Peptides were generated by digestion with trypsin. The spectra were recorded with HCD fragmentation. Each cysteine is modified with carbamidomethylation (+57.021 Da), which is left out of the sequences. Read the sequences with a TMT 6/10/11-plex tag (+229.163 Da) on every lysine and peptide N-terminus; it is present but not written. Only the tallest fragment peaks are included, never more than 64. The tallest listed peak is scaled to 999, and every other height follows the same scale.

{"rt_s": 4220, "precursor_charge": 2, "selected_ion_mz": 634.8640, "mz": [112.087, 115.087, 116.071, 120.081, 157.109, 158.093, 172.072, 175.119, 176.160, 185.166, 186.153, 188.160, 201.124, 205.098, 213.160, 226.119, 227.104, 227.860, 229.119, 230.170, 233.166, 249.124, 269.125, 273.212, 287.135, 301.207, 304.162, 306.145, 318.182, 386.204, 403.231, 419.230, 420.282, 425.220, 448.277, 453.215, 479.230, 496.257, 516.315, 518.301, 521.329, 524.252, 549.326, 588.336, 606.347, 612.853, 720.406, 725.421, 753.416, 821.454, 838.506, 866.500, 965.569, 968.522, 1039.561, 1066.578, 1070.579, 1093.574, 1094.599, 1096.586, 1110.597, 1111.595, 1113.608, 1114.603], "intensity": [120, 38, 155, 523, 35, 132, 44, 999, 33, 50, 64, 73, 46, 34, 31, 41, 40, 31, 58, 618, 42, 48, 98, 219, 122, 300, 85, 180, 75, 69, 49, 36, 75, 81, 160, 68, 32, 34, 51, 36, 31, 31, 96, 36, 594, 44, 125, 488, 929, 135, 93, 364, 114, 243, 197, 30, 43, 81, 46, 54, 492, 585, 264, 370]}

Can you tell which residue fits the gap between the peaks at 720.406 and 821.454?
The difference is 101.048, which corresponds to threonine (T), residue mass 101.048.

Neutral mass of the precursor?
In daltons, 1267.713, from (m/z − 1.00728) × 2.

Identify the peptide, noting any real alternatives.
{"AFTGFIVER": "confident"}

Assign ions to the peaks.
{"175.119": "y1", "304.162": "y2", "403.231": "y3", "516.315": "y4", "720.406": "y6", "821.454": "y7", "968.522": "y8", "301.207": "b1", "448.277": "b2", "549.326": "b3", "606.347": "b4", "753.416": "b5", "866.500": "b6", "965.569": "b7", "157.109": "y1-H2O", "158.093": "y1-NH3", "287.135": "y2-NH3", "386.204": "y3-NH3", "588.336": "b4-H2O", "273.212": "a1", "420.282": "a2", "521.329": "a3", "725.421": "a5", "838.506": "a6", "185.166": "IV-CO internal", "201.124": "VE-CO internal", "205.098": "GF internal", "213.160": "IV internal", "229.119": "VE internal", "249.124": "FT internal", "306.145": "FTG internal", "318.182": "GFI internal", "419.230": "TGFI internal", "453.215": "FTGF internal", "112.087": "imm. R-NH3", "120.081": "imm. F", "230.170": "cleaved tag"}

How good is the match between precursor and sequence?
The error is +0.5 ppm relative to the theoretical m/z of 634.8637.